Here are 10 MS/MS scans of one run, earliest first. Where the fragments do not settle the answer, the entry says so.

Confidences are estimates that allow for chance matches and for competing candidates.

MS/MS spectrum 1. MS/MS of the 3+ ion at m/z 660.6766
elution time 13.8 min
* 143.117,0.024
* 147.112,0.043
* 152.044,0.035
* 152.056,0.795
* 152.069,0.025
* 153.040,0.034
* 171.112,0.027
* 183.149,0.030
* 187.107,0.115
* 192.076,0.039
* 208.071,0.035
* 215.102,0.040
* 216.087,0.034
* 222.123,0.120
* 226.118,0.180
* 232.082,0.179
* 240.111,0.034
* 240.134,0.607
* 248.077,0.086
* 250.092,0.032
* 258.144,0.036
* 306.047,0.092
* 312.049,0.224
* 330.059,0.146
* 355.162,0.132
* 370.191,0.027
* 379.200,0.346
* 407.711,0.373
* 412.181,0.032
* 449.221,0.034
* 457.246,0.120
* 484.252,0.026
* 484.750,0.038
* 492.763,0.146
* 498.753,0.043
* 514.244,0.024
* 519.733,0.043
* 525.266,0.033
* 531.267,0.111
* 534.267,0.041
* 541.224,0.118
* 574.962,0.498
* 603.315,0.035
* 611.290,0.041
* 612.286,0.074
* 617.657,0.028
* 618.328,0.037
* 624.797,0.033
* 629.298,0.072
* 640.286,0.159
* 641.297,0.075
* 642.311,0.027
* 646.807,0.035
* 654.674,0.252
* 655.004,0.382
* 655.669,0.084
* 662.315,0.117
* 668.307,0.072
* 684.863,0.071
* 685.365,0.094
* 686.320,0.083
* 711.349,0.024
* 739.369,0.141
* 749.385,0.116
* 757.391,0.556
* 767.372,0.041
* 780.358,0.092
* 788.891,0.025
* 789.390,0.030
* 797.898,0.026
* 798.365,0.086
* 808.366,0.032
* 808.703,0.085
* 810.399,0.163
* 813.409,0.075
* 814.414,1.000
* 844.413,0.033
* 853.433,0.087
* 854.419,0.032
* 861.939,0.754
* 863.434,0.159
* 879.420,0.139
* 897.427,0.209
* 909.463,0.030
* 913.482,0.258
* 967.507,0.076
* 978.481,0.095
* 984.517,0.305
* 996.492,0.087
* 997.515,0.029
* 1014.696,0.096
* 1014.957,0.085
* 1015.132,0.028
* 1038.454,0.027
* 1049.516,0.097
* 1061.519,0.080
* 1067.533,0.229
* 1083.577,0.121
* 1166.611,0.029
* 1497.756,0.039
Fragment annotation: y(1)+ +K = 147.112; y(5)+ = 603.315; y(7)+ +PG = 757.391; y(7)++ = 379.200; y(8)+ +G = 814.414; y(8)++ = 407.711; y(9)+ +V = 913.482; y(9)++ = 457.246; y(10)+ +A = 984.517; y(10)++ = 492.763; y(11)+ +V = 1083.577; y(14)++ +GEV = 684.863; y(15)+ +E = 1497.756; y(15)++ = 749.385; y(16)++ +Q = 813.409; y(17)++ +P = 861.939; y(17)+++ = 574.962; y(18)+++ +K = 617.657; b(2)+ +EK = 258.144; b(7)+ = 798.365; b(8)+ +V = 897.427; b(8)++ = 449.221; b(9)+ +V = 996.492; b(9)++ = 498.753; b(10)+ +A = 1067.533; b(10)++ = 534.267; b(11)+ +V = 1166.611; y(7)-H2O++ = 370.191; y(10)-NH3++ = 484.252; y(17)-NH3++ = 853.433; b(2)-H2O+ = 240.134; b(7)-H2O+ = 780.358; b(8)-H2O+ = 879.420; b(9)-H2O+ = 978.481; b(10)-H2O+ = 1049.516; b(10)-H2O++ = 525.266; precursor-H2O+++ = 654.674; precursor-NH3+++ = 655.004; int. VA-CO = 143.117; int. VA = 171.112; int. PQ = 226.118; int. PQE = 355.162; int. PQEG = 412.181; int. PQEGE = 541.224; int. PGARND = 611.290; y(14)++ isotope = 685.365
Candidate: EKPQEGEVVAVGPGARNDK (99%)

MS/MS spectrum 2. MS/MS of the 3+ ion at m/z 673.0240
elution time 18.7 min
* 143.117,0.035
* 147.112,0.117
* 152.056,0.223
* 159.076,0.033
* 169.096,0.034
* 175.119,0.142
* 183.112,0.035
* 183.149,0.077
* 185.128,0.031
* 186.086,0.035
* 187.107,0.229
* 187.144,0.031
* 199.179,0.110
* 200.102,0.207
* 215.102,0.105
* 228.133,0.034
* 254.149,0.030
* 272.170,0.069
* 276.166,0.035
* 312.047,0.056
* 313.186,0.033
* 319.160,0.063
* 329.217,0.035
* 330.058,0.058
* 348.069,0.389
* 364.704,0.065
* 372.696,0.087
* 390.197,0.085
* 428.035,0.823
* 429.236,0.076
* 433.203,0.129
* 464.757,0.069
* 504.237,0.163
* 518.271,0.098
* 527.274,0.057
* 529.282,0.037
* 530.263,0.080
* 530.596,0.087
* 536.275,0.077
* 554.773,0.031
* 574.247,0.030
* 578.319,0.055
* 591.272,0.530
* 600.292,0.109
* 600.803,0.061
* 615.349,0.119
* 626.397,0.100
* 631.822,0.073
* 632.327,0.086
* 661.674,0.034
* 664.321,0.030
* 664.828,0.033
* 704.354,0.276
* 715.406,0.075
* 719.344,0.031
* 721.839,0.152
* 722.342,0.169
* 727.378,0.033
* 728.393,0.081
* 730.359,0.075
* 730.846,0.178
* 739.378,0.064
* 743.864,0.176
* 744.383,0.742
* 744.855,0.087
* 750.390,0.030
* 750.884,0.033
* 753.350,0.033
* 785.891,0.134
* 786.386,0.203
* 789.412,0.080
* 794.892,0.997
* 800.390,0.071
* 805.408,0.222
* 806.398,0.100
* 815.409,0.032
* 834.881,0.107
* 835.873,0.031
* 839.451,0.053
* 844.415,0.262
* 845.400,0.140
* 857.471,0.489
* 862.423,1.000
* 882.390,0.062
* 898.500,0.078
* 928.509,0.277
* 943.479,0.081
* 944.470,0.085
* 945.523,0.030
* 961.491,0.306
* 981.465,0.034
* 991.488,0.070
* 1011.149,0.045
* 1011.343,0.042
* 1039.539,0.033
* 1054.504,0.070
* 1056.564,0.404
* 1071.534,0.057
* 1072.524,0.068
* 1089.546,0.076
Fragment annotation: y(1)+ +K = 147.112; y(3)+ +GD = 319.160; y(4)+ +N = 433.203; y(5)+ +A = 504.237; y(6)+ +S = 591.272; y(7)+ +I = 704.354; y(8)+ +T = 805.408; y(9)+ +G = 862.423; y(10)+ +V = 961.491; y(11)+ +Q = 1089.546; b(3)+ +KVT = 329.217; b(6)+ +TNA = 615.349; b(7)+ +E = 744.383; b(7)++ = 372.696; b(8)+ +I = 857.471; b(8)++ = 429.236; b(9)+ +A = 928.509; b(9)++ = 464.757; b(10)+ +Q = 1056.564; b(11)++ +V = 578.319; y(6)-NH3+ = 574.247; y(9)-H2O+ = 844.415; y(9)-NH3+ = 845.400; y(10)-H2O+ = 943.479; y(10)-NH3+ = 944.470; y(11)-H2O+ = 1071.534; y(11)-NH3+ = 1072.524; y(11)-H2O++ = 536.275; y(16)-NH3++ = 785.891; b(8)-H2O+ = 839.451; b(10)-NH3+ = 1039.539; int. GT = 159.076; int. IA = 185.128; int. NA = 186.086; int. AQ = 200.102; int. QV = 228.133; int. IAQ = 313.186; y(16)-NH3++ isotope = 786.386
Candidate: KVTTNAEIAQVGTISANGDK (99%)

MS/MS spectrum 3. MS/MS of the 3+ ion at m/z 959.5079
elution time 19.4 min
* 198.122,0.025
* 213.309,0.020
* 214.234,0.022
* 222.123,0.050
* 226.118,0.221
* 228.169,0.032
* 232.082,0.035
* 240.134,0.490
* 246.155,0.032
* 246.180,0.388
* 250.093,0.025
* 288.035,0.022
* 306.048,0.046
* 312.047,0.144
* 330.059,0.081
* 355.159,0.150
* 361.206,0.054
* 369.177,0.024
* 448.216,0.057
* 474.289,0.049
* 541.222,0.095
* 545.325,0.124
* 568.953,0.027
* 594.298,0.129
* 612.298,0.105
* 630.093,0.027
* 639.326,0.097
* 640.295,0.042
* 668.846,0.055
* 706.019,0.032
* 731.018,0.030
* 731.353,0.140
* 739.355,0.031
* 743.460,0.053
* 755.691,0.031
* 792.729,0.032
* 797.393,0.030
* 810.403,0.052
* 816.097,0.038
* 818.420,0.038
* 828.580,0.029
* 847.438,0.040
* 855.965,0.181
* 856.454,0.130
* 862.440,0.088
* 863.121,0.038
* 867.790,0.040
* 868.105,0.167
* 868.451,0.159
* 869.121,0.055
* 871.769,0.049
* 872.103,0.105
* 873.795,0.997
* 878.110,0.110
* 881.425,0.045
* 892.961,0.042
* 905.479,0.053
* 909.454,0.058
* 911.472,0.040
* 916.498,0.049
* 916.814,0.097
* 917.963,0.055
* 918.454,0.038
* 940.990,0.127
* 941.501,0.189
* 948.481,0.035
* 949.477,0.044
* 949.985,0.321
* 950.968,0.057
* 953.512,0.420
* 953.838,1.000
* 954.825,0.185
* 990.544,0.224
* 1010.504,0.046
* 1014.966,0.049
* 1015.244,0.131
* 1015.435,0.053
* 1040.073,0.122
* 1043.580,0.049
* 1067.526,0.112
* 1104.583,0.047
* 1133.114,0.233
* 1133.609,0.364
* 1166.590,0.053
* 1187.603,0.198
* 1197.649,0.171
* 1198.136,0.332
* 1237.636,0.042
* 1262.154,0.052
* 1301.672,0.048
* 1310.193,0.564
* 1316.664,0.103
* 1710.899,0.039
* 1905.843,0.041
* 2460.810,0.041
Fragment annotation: y(2)+ +VK = 246.180; y(3)+ +D = 361.206; y(4)+ +L = 474.289; y(5)+ +A = 545.325; y(7)+ +VV = 743.460; y(17)+ = 1710.899; y(17)++ = 855.965; y(18)++ +V = 905.479; y(19)++ +A = 940.990; y(20)++ +V = 990.544; y(21)++ +V = 1040.073; y(22)++ +E = 1104.583; y(23)++ +G = 1133.114; y(24)++ +E = 1197.649; y(26)++ +PQ = 1310.193; y(26)+++ = 873.795; b(5)+ = 612.298; b(10)+ = 1067.526; b(11)+ +V = 1166.590; y(2)-H2O+ = 228.169; y(17)-NH3++ = 847.438; y(26)-NH3++ = 1301.672; b(2)-H2O+ = 240.134; b(5)-H2O+ = 594.298; precursor-H2O+++ = 953.512; precursor-NH3+++ = 953.838; int. PQ-CO = 198.122; int. PQ = 226.118; int. PQE = 355.159; int. PQEGE = 541.222; y(23)++ isotope = 1133.609
Candidate: EKPQEGEVVAVGPGARNDKGDVVALDVK (90%)

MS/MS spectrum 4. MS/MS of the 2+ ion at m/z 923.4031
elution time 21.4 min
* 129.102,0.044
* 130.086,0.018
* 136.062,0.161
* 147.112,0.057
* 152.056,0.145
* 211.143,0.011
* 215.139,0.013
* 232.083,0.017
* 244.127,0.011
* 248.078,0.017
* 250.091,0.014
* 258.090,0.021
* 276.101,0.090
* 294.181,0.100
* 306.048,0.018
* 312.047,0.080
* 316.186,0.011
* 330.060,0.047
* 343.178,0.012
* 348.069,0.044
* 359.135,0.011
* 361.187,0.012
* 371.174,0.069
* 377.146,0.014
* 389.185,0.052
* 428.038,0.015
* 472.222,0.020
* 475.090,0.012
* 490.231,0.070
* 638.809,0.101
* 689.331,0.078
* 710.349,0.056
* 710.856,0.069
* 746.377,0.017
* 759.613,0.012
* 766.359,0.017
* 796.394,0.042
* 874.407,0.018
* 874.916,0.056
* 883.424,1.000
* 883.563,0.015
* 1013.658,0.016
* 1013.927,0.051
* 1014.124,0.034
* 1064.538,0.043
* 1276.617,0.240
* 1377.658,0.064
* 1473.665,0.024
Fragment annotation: y(1)+ +K = 147.112; y(2)+ +F = 294.181; y(8)+ = 1064.538; y(10)+ +PD = 1276.617; y(10)++ = 638.809; b(3)+ +CAT = 276.101; b(4)+ +I = 389.185; y(1)-H2O+ = 129.102; y(1)-NH3+ = 130.086; b(3)-H2O+ = 258.090; b(4)-H2O+ = 371.174; b(5)-H3PO4+ = 472.222; a(4)+ = 361.187
Candidate: CATIT[+79.9663]PDEQRVEEFK (55%) / CAT[+79.9663]ITPDEQRVEEFK (25%)
Same sequence; the site is what is uncertain.

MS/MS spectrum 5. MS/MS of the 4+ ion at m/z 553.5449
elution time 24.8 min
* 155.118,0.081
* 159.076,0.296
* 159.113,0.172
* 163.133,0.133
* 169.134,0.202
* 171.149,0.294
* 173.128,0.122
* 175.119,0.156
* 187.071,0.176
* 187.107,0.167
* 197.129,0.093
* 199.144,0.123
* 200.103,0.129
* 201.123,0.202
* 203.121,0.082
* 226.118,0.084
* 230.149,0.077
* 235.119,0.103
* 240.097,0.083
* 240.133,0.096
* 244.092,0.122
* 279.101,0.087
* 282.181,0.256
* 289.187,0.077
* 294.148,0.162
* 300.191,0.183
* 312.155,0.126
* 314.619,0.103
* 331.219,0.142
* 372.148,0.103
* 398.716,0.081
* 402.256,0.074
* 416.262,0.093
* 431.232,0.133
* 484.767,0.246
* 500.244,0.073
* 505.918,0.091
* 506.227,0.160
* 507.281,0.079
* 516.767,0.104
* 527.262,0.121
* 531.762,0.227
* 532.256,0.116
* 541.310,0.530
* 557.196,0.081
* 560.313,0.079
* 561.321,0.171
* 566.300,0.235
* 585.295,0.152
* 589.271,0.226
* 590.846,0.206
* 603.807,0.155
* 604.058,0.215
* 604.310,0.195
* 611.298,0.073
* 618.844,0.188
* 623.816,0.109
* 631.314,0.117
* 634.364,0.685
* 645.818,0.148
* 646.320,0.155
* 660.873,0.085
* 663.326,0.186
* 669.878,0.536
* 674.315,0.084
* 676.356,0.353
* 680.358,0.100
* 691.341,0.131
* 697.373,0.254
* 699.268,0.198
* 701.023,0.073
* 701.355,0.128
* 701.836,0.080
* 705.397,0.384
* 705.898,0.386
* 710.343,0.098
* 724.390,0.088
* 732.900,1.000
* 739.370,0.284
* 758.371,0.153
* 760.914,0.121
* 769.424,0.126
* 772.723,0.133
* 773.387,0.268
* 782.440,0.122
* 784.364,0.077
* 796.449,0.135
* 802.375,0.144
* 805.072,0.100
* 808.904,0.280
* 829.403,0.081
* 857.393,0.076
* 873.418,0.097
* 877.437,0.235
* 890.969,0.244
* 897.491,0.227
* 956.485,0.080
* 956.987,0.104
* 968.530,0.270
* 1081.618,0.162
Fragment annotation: y(3)+ +AAK = 289.187; y(5)+ +RD = 560.313; y(6)+ +H = 697.373; y(7)+ +V = 796.449; y(8)+ +T = 897.491; y(9)+ +A = 968.530; y(9)++ = 484.767; y(10)+ +L = 1081.618; y(10)++ = 541.310; y(11)++ +V = 590.846; y(12)++ +S = 634.364; y(13)++ +A = 669.878; y(14)++ +A = 705.397; y(15)++ +Q = 769.424; y(18)++ +GGE = 890.969; y(19)++ +M = 956.485; b(2)+ +IS = 201.123; b(3)+ +V = 300.191; b(4)+ +M = 431.232; b(7)+ +GGE = 674.315; b(8)+ +Q = 802.375; b(9)+ +A = 873.418; y(13)-H2O++ = 660.873; y(15)-NH3++ = 760.914; b(3)-H2O+ = 282.181; b(6)-H2O+ = 527.262; b(8)-H2O+ = 784.364; a(2)+ = 173.128; a(7)+ = 646.320; int. GGE = 244.092; y(14)++ isotope = 705.898; y(19)++ isotope = 956.987
Candidate: ISVMGGEQAASVLATVHRDAAK (99%)

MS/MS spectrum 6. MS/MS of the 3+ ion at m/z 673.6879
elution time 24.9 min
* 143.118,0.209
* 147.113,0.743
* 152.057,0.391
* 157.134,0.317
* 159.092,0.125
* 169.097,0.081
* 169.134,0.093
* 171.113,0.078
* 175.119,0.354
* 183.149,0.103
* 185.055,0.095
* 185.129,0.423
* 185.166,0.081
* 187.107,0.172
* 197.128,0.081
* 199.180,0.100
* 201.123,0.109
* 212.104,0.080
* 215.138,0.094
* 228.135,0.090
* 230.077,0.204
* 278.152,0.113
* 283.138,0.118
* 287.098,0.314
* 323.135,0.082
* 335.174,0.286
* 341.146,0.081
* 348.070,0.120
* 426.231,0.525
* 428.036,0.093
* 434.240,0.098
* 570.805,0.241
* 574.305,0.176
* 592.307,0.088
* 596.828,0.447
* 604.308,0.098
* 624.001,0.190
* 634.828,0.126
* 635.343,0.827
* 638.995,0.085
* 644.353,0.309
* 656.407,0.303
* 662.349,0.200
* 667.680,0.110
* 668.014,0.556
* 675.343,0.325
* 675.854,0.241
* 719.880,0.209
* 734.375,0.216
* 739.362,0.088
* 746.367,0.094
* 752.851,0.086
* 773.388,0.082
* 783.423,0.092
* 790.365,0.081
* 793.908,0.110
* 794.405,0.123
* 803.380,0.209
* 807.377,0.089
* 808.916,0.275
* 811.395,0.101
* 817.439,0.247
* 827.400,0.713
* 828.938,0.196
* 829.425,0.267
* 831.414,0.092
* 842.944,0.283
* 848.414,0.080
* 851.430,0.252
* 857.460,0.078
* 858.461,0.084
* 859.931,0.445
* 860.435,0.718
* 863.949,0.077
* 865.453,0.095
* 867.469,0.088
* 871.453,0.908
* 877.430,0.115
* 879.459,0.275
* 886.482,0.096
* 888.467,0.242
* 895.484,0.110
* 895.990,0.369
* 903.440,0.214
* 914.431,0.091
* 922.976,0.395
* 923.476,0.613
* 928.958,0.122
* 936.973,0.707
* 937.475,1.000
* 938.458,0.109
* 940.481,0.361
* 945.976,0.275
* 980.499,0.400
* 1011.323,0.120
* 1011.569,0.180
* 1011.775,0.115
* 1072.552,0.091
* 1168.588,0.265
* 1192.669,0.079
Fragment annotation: y(1)+ +K = 147.113; y(2)+ +M = 278.152; y(3)+ +G = 335.174; y(4)+ +V = 434.240; y(7)++ +NRF = 426.231; y(8)+ +E = 980.499; y(10)++ +LV = 596.828; y(14)++ = 817.439; y(16)++ +GV = 895.484; y(17)+++ +N = 635.343; b(2)+ +DN = 230.077; b(3)+ +G = 287.098; b(8)+ = 827.400; b(9)+ +L = 940.481; b(11)+ +VE = 1168.588; b(13)++ +NR = 719.880; b(15)++ +FV = 842.944; b(16)++ +G = 871.453; b(17)++ +M = 936.973; y(15)-NH3++ = 858.461; y(16)-H2O++ = 886.482; precursor-H2O+++ = 667.680; precursor-NH3+++ = 668.014; b(17)++ isotope = 937.475
Candidate: DNGVGRLDLVENRFVGMK (99%)

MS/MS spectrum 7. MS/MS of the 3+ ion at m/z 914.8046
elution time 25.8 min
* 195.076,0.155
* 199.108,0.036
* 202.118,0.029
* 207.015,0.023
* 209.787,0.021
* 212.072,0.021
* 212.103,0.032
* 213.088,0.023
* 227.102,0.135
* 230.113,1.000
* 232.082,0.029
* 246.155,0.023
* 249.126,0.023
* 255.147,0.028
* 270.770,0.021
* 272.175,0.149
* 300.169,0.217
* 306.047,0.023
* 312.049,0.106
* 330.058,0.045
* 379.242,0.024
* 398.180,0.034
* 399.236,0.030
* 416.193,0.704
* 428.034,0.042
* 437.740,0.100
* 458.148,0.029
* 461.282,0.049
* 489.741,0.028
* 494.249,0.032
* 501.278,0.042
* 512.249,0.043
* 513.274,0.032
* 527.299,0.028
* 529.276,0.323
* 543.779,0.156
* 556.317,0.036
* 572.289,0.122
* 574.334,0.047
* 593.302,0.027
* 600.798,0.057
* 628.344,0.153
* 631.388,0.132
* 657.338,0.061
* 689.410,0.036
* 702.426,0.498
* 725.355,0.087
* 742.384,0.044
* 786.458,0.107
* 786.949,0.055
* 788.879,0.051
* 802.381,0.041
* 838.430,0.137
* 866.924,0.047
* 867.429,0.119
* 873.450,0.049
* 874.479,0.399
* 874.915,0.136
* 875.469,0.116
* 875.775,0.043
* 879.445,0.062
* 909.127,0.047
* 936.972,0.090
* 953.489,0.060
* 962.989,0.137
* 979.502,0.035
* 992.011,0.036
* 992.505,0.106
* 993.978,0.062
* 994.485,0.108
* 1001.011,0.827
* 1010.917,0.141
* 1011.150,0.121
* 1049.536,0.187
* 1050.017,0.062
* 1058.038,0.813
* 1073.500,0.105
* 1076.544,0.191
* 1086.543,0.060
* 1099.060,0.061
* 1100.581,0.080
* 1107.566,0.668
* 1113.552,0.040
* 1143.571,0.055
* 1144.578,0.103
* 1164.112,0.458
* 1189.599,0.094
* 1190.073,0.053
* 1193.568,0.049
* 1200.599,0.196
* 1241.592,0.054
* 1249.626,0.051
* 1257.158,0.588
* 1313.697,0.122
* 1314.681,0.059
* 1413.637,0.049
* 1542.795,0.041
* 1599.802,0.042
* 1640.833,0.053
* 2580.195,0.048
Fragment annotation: y(4)+ = 461.282; y(6)+ +GL = 631.388; y(7)+ +A = 702.426; y(9)+ +GD = 874.479; y(9)++ = 437.740; y(11)+ +PD = 1086.543; y(11)++ = 543.779; y(12)+ +G = 1143.571; y(12)++ = 572.289; y(13)+ +G = 1200.599; y(13)++ = 600.798; y(14)+ +I = 1313.697; y(14)++ = 657.338; y(17)++ +RFE = 873.450; y(20)++ +PTG = 1001.011; y(21)++ +N = 1058.038; y(22)++ +V = 1107.566; y(23)++ +L = 1164.112; y(24)++ +W = 1257.158; y(24)+++ = 838.430; b(2)+ +TQ = 230.113; b(3)+ +W = 416.193; b(4)+ +L = 529.276; b(5)+ +V = 628.344; b(6)+ +N = 742.384; b(13)+ = 1542.795; b(14)+ +G = 1599.802; y(20)-H2O++ = 992.011; y(20)-NH3++ = 992.505; y(21)-NH3++ = 1049.536; y(22)-NH3++ = 1099.060; b(2)-H2O+ = 212.103; b(2)-NH3+ = 213.088; b(3)-H2O+ = 398.180; b(4)-NH3+ = 512.249; b(6)-NH3+ = 725.355; b(9)-H2O+ = 979.502; a(2)+ = 202.118; a(4)+ = 501.278; precursor-NH3+++ = 909.127; int. PT = 199.108; int. WL-CO = 272.175; int. WL = 300.169; int. WLV = 399.236; int. QWLV = 527.299
Candidate: TQWLVNPTGRFEIGGPDGDAGLTGRK (99%)

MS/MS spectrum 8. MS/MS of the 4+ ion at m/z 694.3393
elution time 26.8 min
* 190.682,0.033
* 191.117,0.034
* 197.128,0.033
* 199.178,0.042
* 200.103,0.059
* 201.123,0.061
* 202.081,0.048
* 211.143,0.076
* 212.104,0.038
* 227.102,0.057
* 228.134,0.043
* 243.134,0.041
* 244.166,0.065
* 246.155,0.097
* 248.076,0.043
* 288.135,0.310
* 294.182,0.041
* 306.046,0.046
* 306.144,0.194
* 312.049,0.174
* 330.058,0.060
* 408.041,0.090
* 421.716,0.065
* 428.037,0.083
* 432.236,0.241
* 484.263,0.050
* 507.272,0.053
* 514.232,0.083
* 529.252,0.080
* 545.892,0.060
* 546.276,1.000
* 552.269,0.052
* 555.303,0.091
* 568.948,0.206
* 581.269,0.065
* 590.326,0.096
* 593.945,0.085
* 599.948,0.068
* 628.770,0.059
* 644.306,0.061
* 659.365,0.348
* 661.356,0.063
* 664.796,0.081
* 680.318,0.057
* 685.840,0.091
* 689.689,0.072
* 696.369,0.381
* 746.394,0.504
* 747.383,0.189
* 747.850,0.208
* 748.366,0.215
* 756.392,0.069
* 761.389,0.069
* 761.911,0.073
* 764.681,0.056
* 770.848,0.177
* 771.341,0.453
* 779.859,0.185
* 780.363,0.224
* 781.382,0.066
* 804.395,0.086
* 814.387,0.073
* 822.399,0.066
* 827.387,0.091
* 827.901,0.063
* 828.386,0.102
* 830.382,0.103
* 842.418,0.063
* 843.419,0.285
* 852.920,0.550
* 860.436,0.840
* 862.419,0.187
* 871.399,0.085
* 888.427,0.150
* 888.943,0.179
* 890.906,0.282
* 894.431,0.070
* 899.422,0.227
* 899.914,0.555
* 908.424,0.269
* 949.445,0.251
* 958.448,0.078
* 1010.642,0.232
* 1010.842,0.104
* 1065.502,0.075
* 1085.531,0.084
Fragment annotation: y(2)+ +AR = 246.155; y(3)+ +W = 432.236; y(4)+ +N = 546.276; y(5)+ +I = 659.365; y(6)+ +S = 746.394; y(7)+ +N = 860.436; b(2)+ +QA = 200.103; b(13)++ = 779.859; b(16)++ +LSG = 908.424; y(4)-NH3+ = 529.252; y(7)-H2O+ = 842.418; y(7)-H2O++ = 421.716; b(10)-NH3++ = 628.770; b(13)-H2O++ = 770.848; b(13)-NH3++ = 771.341; b(14)-H2O++ = 827.387; b(15)-NH3++ = 871.399; b(16)-H2O++ = 899.422; b(16)-NH3++ = 899.914; b(17)-NH3++ = 949.445; int. LS = 201.123; int. NS = 202.081; int. IN = 228.134; b(13)++ isotope = 780.363
Candidate: QAFQDDQFRHAVDLSGVNSINWAR (90%)

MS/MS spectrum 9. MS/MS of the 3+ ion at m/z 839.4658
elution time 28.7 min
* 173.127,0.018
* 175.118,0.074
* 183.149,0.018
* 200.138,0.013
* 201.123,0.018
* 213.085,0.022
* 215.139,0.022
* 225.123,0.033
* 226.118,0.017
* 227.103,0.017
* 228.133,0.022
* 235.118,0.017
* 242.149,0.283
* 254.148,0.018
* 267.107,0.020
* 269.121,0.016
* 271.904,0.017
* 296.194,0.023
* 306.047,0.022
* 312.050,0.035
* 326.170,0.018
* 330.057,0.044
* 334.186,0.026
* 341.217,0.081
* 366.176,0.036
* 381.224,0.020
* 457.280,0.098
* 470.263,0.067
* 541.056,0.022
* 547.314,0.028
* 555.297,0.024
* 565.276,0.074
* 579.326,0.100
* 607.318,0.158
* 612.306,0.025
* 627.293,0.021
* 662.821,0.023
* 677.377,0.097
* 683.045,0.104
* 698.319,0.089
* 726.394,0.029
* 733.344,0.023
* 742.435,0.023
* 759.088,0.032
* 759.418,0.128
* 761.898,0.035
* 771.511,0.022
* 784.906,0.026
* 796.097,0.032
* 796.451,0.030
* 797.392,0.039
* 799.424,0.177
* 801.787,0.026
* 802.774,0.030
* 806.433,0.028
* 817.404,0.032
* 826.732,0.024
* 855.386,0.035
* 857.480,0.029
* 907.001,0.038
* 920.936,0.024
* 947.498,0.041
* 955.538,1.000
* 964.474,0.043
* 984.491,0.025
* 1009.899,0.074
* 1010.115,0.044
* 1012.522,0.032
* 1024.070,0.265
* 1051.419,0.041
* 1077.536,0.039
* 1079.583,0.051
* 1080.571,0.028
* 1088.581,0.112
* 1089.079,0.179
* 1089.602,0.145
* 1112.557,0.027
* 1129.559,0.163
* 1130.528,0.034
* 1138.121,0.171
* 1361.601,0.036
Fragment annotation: y(1)+ +R = 175.118; y(7)++ = 457.280; y(13)++ = 742.435; y(15)++ +TE = 857.480; y(16)++ +V = 907.001; y(17)++ +P = 955.538; y(18)++ +H = 1024.070; y(19)++ +E = 1088.581; y(20)++ +V = 1138.121; y(20)+++ = 759.088; b(2)+ +LQ = 242.149; b(3)+ +V = 341.217; b(4)+ +E = 470.263; b(5)+ +H = 607.318; y(19)-H2O++ = 1079.583; b(2)-NH3+ = 225.123; a(5)+ = 579.326; int. VT-CO = 173.127; int. QV-CO = 200.138; int. VT = 201.123; int. IT = 215.139; int. QV = 228.133; int. HP = 235.118; int. EH = 267.107; int. HPV = 334.186; int. VEH = 366.176; y(19)++ isotope = 1089.079
Candidate: LQVEHPVTEAITGIDLVREQIR (90%)

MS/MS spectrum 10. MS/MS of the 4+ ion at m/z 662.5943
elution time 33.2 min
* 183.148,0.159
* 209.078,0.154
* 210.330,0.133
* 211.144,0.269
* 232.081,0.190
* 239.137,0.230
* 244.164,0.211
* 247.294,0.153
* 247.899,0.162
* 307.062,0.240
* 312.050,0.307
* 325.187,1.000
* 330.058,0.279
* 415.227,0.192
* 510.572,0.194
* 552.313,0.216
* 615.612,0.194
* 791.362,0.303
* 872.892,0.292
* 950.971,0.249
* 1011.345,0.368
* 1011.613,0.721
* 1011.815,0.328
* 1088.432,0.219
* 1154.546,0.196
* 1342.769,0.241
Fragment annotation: y(2)+ +PK = 244.164; y(4)+ +GN = 415.227; y(7)+ +DNF = 791.362; b(3)+ +INP = 325.187; b(5)+ +LN = 552.313
Candidate: INPLNPVDLVIDHSVMVDNFGNPK (60%)

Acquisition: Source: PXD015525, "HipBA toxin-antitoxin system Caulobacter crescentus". The sample originates from Caulobacter vibrioides NA1000. The sample: strain: NA1000; material: cells; genotype: wild type; time: exponential phase; medium: PYE; extract: SCX fraction, IMAC phosphopeptide enrichment. The protein sample was treated with trypsin for digestion. MS instrument: Q Exactive | fragmentation: HCD.